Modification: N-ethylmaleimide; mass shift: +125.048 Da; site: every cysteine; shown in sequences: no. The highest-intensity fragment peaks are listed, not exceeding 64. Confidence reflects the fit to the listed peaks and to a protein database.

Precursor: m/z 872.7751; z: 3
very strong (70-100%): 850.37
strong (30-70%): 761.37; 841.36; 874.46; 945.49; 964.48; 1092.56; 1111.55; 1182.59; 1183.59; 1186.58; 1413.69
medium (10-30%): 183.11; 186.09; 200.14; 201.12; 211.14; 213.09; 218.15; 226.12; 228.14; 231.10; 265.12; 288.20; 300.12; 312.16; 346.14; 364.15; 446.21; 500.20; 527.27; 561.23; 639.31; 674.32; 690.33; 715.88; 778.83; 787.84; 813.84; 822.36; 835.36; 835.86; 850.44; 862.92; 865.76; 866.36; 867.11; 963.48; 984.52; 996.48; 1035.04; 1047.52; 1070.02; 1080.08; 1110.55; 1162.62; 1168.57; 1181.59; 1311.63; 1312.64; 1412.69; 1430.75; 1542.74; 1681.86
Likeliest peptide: Q[+0.9840]YAALTGTHELPQLFALAYHQSR (98%)
Mods: deamidation on Q1 | Molecular formula: C119H178N32O35 | Mass error: -3.7 ppm | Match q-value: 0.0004 | From protein: Glucosidase II subunit alpha (GCS2alpha, Q7KMM4) | Residues: 356-378 | Measured neutral mass: 2615.303 Da | Order taken from the database: Q1-Y2, A4-L5, G7-L11, P12-L14, H20-R23
Fragment ions:
* 265.12 = a2
* 346.14 = b3-H2O
* 364.15 = b3
* 527.27 = y4
* 690.33 = y5
* 715.88 = y12²⁺
* 761.37 = y6
* 862.92 = b16-H2O²⁺
* 867.11 = prec-NH3³⁺
* 874.46 = y7
* 945.49 = y8
* 984.52 = y17²⁺
* 1035.04 = y18²⁺
* 1092.56 = y9
* 1162.62 = y21²⁺
* 1168.57 = b11-H2O
* 1186.58 = b11
* 1430.75 = y12

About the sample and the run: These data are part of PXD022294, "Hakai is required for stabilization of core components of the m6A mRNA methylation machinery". The sample was prepared from Drosophila melanogaster. S2R+ cells depleted by dsRNA over 6 days, MG132 for 6 h before RIPA lysis; SILAC heavy/light lysates mixed 1:1, in-gel trypsin digestion, C18 StageTips; LC-MS/MS on Q Exactive Plus, MaxQuant quantification. The sample: strain: S2R+; material: cells; genotype: control knockdown (lacZ dsRNA). The digest was prepared with trypsin. These are HCD spectra acquired on Q Exactive Plus.